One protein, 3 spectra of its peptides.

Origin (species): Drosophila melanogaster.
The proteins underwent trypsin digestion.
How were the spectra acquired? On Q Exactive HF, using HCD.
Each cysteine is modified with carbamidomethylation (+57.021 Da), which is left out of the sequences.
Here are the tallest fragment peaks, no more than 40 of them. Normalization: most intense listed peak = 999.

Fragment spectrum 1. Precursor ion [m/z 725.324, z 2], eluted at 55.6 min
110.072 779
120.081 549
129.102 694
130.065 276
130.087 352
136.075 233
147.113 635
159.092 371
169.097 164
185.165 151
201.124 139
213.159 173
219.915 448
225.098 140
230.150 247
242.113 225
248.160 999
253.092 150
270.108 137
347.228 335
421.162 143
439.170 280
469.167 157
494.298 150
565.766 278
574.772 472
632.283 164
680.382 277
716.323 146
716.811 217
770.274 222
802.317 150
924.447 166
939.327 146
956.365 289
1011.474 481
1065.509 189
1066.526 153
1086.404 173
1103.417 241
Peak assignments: {"imm(H)": 110.07, "imm(F)": 120.08, "y1-H2O": 129.10, "y1-NH3": 130.09, "y1": 147.11, "imm(W)": 159.09, "int VT": 201.12, "int HS": 225.10, "y2-H2O": 230.15, "y2": 248.16, "int DH": 253.09, "y3": 347.23, "b3-H2O": 421.16, "b3": 439.17, "int DHSE": 469.17, "y4": 494.30, "y9-H2O^2": 565.77, "y9^2": 574.77, "y10^2": 632.28, "y5": 680.38, "p-H2O^2": 716.32, "p-NH3^2": 716.81, "b6": 770.27, "y7": 924.45, "y8": 1011.47, "b8": 1103.42}
Call: WDHSEDWFVTK
Assignment confidence: 99%

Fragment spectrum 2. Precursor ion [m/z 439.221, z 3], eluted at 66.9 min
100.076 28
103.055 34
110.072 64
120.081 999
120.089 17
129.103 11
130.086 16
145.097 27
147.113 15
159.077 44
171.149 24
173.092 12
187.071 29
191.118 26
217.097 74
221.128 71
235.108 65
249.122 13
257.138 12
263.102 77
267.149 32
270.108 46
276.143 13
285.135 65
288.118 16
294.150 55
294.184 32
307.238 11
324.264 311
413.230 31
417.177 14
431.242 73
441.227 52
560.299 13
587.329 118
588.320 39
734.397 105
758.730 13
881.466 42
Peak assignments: {"imm(H)": 110.07, "imm(F)": 120.08, "y1-H2O": 129.10, "y1-NH3": 130.09, "int AT-CO": 145.10, "y1": 147.11, "int DA-CO": 159.08, "int AT": 173.09, "int DA": 187.07, "int TF-CO": 221.13, "a2": 235.11, "int TF": 249.12, "int HF-CO": 257.14, "b2": 263.10, "int DAT-H2O": 270.11, "int HF": 285.14, "int DAT": 288.12, "y2": 294.18, "y3-H2O": 413.23, "b4-H2O": 417.18, "y3": 431.24, "int FGVH": 441.23, "y5": 587.33, "y6": 734.40, "y7": 881.47}
Call: FDATFFGVHFK
Assignment confidence: 99%

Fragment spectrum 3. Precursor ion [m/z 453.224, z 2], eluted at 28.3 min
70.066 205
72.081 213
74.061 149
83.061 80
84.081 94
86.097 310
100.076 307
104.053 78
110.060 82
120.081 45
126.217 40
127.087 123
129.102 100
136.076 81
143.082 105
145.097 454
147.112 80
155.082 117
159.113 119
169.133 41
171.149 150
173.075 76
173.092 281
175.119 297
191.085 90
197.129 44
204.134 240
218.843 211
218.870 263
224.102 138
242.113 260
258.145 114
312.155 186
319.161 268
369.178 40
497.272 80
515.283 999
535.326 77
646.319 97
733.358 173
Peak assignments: {"imm(P)": 70.07, "imm(V)": 72.08, "imm(T)": 74.06, "imm(K-NH3)": 84.08, "imm(M)": 104.05, "y1-H2O": 129.10, "a2": 145.10, "y1": 147.11, "b2-H2O": 155.08, "int PV-CO": 169.13, "b2": 173.09, "int PV": 197.13, "y2": 204.13, "b3-H2O": 242.11, "y5^2": 258.15, "int PVD": 312.16, "y3": 319.16, "int PVDG": 369.18, "y5-H2O": 497.27, "y5": 515.28, "y6": 646.32, "y7": 733.36}
Call: ATSMPVDGK
Assignment confidence: 99%

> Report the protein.
Fatty acid synthase (FASN3, Q7PLB8).